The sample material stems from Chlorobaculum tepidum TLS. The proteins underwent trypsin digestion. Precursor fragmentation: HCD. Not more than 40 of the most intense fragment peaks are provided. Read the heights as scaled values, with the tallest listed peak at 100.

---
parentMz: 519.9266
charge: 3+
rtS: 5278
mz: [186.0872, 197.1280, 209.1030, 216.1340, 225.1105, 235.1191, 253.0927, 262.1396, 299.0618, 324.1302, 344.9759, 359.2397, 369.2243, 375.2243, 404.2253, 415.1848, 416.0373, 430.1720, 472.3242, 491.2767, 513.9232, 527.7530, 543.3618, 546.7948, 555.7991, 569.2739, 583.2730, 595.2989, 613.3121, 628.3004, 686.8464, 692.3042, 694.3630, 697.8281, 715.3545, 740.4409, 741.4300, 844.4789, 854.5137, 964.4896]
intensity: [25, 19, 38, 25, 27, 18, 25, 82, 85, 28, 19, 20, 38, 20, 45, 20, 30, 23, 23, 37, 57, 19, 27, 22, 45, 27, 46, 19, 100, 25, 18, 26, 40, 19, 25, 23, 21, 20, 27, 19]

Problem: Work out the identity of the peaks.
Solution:
y2+	262.1396
y3+	375.2243
y8++	491.2767
y9++	555.7991
y10++	613.3121
y11++	686.8464
y12++	715.3545
b2+	186.0872
y9-H2O++	546.7948
b4-H2O+	430.1720
b10-H2O++	583.2730
precursor-H2O+++	513.9232

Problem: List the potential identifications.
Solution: QGFDEAIREHIDK, near certain

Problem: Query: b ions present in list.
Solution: b2.